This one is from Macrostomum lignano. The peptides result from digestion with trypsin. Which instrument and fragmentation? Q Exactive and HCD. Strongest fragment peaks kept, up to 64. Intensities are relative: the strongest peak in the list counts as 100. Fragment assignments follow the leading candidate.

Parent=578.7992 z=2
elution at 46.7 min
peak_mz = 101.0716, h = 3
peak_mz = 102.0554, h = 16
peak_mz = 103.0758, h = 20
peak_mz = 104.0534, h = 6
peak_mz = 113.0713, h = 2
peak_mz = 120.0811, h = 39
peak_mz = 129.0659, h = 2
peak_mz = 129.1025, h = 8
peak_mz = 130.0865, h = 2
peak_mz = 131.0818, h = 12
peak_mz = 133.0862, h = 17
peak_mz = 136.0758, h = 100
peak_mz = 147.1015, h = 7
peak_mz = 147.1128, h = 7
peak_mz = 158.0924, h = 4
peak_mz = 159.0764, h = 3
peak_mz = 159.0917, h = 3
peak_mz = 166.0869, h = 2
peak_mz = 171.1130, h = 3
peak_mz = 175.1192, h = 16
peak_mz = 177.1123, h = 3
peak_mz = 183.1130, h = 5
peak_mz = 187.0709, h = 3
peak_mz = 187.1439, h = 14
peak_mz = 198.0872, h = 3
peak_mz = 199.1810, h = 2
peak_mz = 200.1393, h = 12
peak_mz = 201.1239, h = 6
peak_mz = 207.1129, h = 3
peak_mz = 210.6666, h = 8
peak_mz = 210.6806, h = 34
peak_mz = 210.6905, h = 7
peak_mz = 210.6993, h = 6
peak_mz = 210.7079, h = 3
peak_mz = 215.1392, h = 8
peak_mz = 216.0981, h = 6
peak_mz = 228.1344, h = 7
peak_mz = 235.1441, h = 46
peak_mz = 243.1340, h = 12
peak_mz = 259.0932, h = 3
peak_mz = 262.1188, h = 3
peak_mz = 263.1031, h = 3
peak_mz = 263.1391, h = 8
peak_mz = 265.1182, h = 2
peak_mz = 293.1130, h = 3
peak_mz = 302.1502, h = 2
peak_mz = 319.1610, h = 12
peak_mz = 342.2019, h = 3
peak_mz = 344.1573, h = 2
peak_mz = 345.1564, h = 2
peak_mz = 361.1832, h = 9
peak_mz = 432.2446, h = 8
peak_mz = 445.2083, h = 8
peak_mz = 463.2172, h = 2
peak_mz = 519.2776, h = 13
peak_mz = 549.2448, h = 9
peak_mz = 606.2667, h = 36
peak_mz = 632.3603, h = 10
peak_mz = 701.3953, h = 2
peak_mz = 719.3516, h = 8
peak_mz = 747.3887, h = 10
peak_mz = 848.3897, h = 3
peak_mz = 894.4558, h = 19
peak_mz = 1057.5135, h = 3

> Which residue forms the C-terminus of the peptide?
Lysine, i.e. K.

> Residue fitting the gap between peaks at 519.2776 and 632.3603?
The gap comes to 113.0827. The residue that fits is leucine or isoleucine (L/I), residue mass 113.0841.

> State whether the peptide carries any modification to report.
No, none.

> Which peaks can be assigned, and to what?
147.1128: y1 +K
319.1610: y3 +GD
432.2446: y4 +I
519.2776: y5 +S
632.3603: y6 +I
747.3887: y7 +D
894.4558: y8 +F
1057.5135: y9 +Y
263.1391: b2 +VY
129.1025: y1-H2O
130.0865: y1-NH3
235.1441: a2
171.1130: internal IG
183.1130: internal IS-H2O
201.1239: internal IS
263.1031: internal FD
463.2172: internal FDIS
120.0811: F immonium
136.0758: Y immonium

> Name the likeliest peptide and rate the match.
VYFDISIGDK (prob. 99%)

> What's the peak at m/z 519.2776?
Ion y5 is the peak at m/z 519.2776: the last 5 residues (SIGDK), charge 1+.

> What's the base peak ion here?
For m/z 136.0758, the assignment is Y immonium: the immonium ion of tyrosine.

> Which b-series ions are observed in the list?
b2.

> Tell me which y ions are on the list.
y1, y3, y4, y5, y6, y7, y8 and y9.